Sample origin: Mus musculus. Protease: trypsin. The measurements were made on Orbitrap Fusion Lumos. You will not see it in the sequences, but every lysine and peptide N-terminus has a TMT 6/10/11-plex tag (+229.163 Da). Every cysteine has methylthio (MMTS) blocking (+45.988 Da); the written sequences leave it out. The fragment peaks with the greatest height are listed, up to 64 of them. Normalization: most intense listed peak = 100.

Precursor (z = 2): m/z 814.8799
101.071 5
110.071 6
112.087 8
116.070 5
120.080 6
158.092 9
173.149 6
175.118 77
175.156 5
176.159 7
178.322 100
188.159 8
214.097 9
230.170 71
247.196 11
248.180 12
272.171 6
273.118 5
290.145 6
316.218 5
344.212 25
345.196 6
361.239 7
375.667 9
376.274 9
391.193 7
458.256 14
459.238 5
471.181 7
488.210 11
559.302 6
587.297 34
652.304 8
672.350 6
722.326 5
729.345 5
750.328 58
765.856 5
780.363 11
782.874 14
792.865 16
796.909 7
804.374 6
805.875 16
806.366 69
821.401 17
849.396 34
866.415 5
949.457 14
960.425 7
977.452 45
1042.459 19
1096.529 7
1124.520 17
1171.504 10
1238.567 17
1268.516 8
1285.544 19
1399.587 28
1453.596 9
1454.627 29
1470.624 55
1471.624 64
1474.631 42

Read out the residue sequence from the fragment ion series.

A neutral mass of 1627.745 Da follows from the precursor at m/z 814.8799 with charge 2+.

Starting from water plus a proton (19.018), the y series reads from the C-terminus:
y1 175.118: +156.100 = R
y2 290.145: +115.027 = D
y3 391.193: +101.048 = T
y5 652.304: +261.111 = a gap consistent with F + N
y6 780.363: +128.059 = Q
y8 1042.459: +262.096 = a gap consistent with C(+45.99) + L/I, or D + F, or M + M
y9 1171.504: +129.045 = E
y10 1285.544: +114.040 = N
From the end of the y ladder to the whole peptide (MH+): 343.21 = N with the terminal +229.16

Start at 1.007 (a proton) and follow the b series from the N-terminus:
b1 344.212: +343.205 = N with the terminal +229.16
b2 458.256: +114.044 = N
b3 587.297: +129.041 = E
b4 750.328: +163.031 = M(+31.99)
b5 849.396: +99.068 = V
b6 977.452: +128.056 = Q
b7 1124.520: +147.068 = F
b8 1238.567: +114.047 = N
b10 1454.627: +216.060 = a gap consistent with D + T, or E + S
Delta (MH+ - H2O - last b): 156.11 = R

Peptide match NNEM[Dioxidation]VQFNTDR; calc. mass 1627.746 Da.

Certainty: 90%
Peak identities: 175.118 is y1, 290.145 is y2, 391.193 is y3, 652.304 is y5, 780.363 is y6, 1042.459 is y8, 1171.504 is y9, 1285.544 is y10, 344.212 is b1, 458.256 is b2, 587.297 is b3, 750.328 is b4, 849.396 is b5, 977.452 is b6, 1124.520 is b7, 1238.567 is b8, 1454.627 is b10, 158.092 is y1-NH3, 273.118 is y2-NH3, 488.210 is y4-NH3, 1268.516 is y10-NH3, 960.425 is b6-NH3, 316.218 is a1, 559.302 is a3, 821.401 is a5, 949.457 is a6, 1096.529 is a7, 805.875 is precursor-H2O++, 806.366 is precursor-NH3++, 101.071 is Imm-Q, 112.087 is Imm-R-NH3, 120.080 is Imm-F, 230.170 is tag ion